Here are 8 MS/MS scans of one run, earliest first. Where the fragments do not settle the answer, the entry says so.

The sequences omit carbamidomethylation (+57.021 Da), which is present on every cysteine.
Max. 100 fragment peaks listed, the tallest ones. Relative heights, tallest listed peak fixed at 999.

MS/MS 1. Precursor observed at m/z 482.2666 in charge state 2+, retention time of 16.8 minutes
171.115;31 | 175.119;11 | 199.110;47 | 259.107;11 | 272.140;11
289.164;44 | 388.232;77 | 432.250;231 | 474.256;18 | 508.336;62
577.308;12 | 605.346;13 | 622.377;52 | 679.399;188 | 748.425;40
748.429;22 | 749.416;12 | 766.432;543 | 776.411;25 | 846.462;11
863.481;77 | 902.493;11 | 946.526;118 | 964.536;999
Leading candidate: no peptide assigned

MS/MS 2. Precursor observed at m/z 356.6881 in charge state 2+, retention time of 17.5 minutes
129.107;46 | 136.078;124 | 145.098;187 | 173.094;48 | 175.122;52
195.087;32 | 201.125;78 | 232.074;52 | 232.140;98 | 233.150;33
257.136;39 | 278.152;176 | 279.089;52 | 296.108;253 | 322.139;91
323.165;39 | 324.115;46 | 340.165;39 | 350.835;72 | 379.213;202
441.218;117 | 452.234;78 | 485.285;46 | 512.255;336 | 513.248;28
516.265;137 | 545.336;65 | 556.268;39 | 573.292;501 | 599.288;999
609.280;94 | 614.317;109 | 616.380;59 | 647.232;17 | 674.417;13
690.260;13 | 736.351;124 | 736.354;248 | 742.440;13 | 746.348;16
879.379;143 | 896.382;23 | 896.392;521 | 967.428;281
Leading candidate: no peptide assigned

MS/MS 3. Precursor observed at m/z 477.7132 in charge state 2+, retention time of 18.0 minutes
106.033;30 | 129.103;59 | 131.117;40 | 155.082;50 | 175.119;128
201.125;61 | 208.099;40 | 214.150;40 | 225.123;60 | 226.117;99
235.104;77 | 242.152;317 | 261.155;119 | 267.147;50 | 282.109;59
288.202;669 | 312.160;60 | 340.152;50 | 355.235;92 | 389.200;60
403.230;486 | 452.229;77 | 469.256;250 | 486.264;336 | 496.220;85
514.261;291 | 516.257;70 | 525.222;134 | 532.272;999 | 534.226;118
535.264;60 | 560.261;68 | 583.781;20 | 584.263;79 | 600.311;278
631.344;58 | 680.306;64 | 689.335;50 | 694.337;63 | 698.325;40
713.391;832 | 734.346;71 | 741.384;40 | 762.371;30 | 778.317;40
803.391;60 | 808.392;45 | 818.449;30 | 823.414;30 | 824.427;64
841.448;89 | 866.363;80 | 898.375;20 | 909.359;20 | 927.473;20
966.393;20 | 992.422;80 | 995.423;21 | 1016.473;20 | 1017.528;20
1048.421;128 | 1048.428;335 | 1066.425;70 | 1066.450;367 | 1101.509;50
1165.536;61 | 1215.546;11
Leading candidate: unidentified

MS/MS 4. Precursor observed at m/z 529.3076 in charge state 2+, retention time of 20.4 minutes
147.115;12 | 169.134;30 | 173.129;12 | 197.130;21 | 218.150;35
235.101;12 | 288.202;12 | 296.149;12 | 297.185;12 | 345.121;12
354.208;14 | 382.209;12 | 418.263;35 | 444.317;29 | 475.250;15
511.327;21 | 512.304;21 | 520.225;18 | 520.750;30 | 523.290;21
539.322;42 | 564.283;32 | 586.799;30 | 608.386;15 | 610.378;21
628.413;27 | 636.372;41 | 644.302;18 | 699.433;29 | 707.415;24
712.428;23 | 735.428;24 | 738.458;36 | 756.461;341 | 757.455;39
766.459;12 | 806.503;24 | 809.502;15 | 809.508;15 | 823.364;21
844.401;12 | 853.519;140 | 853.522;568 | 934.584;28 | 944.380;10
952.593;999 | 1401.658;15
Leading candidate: not identified

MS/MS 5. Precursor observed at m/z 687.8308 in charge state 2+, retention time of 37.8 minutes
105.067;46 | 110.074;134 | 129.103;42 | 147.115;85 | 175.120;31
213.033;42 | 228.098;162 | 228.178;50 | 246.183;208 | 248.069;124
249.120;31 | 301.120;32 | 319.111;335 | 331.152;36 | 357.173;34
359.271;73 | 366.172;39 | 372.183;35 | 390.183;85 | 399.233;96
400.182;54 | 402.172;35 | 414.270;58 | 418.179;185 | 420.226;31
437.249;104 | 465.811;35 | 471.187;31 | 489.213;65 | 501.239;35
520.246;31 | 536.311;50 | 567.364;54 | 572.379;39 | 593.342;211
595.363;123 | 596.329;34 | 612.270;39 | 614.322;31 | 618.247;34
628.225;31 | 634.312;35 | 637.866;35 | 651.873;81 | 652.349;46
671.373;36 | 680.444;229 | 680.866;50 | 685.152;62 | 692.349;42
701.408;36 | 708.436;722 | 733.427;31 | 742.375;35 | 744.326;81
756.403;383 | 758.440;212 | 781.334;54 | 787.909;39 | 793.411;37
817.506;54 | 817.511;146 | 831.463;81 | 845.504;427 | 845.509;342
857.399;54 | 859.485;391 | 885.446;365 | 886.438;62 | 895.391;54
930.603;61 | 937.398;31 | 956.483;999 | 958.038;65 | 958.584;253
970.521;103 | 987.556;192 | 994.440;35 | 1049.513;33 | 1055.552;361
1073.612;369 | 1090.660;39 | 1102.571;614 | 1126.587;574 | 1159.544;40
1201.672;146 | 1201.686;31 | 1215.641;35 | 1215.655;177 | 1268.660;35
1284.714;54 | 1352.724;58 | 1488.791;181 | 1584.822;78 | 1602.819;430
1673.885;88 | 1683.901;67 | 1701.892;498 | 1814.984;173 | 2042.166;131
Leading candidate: unassigned
Seems to contain ions of: LERPVIHIDQTGENVIVK (3+), giving y2 246.18, b3 399.23, y5 572.38, b6 708.44, y7 758.44, b7 845.50, y8 859.49, b8 958.58, b9 1073.61, y10 1102.57, b10 1201.67, y11 1215.66, y12 1352.72, b14 1602.82, b15 1701.89, b16 1814.98

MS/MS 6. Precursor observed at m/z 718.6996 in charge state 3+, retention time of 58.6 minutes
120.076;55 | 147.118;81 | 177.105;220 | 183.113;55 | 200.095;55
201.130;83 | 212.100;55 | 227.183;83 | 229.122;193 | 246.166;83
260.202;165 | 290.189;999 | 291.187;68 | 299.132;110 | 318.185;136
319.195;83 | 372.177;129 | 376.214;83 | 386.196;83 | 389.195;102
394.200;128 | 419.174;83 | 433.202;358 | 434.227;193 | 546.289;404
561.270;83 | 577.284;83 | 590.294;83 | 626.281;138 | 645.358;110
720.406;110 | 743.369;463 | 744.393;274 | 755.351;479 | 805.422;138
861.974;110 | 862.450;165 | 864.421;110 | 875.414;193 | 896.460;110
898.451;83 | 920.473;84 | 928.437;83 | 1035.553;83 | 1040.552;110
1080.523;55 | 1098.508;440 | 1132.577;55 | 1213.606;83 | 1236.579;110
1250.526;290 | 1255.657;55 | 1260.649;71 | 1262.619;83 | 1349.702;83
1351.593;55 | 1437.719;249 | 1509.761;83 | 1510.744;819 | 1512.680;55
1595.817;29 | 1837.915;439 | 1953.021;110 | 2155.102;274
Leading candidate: unknown

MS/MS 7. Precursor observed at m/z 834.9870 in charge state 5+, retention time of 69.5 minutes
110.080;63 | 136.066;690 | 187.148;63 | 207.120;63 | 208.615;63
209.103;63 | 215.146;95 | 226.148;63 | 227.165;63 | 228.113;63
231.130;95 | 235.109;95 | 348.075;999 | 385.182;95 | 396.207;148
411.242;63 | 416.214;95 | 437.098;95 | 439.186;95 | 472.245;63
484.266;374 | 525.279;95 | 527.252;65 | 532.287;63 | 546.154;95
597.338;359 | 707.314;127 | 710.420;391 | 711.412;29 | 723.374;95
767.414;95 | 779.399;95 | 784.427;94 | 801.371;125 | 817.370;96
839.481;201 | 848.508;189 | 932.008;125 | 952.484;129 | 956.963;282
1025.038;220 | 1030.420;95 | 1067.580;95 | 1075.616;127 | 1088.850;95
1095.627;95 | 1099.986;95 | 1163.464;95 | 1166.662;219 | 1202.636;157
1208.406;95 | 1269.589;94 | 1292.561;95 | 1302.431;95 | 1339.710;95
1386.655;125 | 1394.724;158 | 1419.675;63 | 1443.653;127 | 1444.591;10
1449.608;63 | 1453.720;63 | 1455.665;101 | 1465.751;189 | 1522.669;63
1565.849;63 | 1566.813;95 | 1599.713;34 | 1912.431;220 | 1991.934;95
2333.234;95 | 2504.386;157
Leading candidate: none found

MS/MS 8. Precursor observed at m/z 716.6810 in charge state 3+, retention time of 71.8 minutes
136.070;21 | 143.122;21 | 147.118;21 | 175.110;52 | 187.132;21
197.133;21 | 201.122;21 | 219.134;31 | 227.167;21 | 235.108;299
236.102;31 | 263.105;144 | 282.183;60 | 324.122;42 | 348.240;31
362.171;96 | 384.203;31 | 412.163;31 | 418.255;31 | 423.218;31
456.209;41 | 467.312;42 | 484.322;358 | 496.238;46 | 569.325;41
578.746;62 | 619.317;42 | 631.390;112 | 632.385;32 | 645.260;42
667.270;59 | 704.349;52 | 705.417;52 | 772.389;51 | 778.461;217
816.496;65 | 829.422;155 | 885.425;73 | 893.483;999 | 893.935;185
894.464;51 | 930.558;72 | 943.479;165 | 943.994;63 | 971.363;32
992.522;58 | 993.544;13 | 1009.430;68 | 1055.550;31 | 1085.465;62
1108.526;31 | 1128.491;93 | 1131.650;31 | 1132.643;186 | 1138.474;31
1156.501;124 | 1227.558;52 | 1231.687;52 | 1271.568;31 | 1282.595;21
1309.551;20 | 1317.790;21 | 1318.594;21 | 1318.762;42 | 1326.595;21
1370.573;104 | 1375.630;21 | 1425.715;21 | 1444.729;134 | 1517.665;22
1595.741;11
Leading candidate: no confident match

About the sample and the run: The proteins underwent trypsin digestion.